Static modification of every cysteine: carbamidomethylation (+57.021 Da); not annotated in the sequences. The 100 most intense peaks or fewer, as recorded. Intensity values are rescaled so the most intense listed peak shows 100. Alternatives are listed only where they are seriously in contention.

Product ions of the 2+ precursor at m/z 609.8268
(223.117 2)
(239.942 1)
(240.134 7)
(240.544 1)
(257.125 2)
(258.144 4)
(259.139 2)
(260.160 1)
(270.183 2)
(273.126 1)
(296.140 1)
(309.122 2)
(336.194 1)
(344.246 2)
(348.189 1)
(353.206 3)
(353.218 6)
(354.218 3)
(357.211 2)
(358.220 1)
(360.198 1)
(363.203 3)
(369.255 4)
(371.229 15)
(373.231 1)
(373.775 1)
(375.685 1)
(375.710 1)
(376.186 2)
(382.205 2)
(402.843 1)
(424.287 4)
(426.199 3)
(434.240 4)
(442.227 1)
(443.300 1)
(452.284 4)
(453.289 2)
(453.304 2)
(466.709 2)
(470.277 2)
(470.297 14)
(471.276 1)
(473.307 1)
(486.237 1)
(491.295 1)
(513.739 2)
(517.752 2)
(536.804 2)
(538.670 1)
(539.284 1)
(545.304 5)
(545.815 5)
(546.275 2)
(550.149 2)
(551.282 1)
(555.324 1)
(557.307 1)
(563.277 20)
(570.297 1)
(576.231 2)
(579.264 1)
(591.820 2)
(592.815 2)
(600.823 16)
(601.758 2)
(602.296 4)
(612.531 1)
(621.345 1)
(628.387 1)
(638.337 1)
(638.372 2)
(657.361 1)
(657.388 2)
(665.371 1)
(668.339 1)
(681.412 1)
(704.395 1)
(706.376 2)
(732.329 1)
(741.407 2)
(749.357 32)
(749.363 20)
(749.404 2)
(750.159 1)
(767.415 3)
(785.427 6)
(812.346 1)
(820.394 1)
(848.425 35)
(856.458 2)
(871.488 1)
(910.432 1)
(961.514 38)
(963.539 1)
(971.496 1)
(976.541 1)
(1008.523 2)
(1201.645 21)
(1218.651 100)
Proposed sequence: EKLVWEASTR
Confidence: 0.99
Chemical formula: C54H87N15O17
Calculated mass: 1217.6404 Da
Backbone bonds with an ion: 7 of 9
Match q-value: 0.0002
Source protein: Ribose-5-phosphate isomerase A (rpiA, B8GYT0)
Location: 103-112
Marked peaks: [(1218.651, "p+"), (961.514, "y8+"), (848.425, "y7+"), (749.357, "y6+"), (563.277, "y5+"), (600.823, "p-H2O++"), (371.229, "b3+"), (470.297, "b4+"), (240.134, "b2-H2O+"), (353.218, "b3-H2O+"), (785.427, "b6+"), (545.304, "y9++"), (452.284, "b4-H2O+"), (258.144, "b2+"), (434.240, "y4+"), (767.415, "b6-H2O+"), (363.203, "y3+"), (638.372, "b5-H2O+"), (453.289, "b4-H2O+ isotope"), (856.458, "b7+"), (259.139, "y2-NH3+"), (486.237, "VWEA internal"), (732.329, "y6-NH3+")]

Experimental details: Sample organism: Caulobacter vibrioides NA1000. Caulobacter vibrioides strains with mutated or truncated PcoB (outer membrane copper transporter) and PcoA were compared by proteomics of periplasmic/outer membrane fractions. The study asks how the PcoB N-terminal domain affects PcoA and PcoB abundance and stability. The sample: strain: NA1000; medium: PYE. Proteins were cut into peptides with trypsin. The spectra were recorded on timsTOF Pro.